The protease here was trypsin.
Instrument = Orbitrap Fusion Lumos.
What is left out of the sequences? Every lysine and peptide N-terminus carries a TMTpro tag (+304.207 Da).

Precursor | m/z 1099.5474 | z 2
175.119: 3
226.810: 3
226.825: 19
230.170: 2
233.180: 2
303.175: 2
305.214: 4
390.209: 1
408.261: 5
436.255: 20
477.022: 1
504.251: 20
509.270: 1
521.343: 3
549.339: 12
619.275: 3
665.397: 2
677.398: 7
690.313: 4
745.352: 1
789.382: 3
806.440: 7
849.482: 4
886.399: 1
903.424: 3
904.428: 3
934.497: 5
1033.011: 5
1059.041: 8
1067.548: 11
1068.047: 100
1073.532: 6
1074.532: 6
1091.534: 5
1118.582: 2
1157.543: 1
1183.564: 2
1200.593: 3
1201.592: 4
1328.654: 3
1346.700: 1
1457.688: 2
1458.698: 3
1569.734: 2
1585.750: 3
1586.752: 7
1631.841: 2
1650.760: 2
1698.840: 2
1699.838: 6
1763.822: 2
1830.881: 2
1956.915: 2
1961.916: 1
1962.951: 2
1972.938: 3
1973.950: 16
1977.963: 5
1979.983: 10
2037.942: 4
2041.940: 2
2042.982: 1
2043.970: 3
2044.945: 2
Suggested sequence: MIQEQTM[Oxidation]LNVADNSGAR, probability 99%
Modified residues: oxidation on M7 | Elemental formula: C83[13C]7H153N25[15N]2O32S2 | Calculated monoisotopic mass: 2197.0792 Da | Precursor error: +0.5 ppm | Matched intensity: 36% | Cleavages seen: 13 of 16
Explained peaks:
m/z 504.251: y5
m/z 436.255: b1
m/z 549.339: b2
m/z 1067.548: parent-CH4SO(2+)
m/z 806.440: b4
m/z 677.398: b3
m/z 934.497: b5
m/z 408.261: a1
m/z 690.313: y7
m/z 305.214: whole tag
m/z 1201.592: y12-CH4SO iso1
m/z 1200.593: y12-CH4SO
m/z 619.275: y6
m/z 789.382: y8
m/z 1585.750: y15-CH4SO
m/z 1328.654: y13-CH4SO
m/z 904.428: y9 iso1
m/z 903.424: y9
m/z 175.119: y1
m/z 1458.698: y14-CH4SO iso1
m/z 521.343: a2
m/z 303.175: y3
m/z 1457.688: y14-CH4SO
m/z 1698.840: y16-CH4SO
m/z 1118.582: b7-CH4SO
m/z 390.209: y4
m/z 886.399: y9-NH3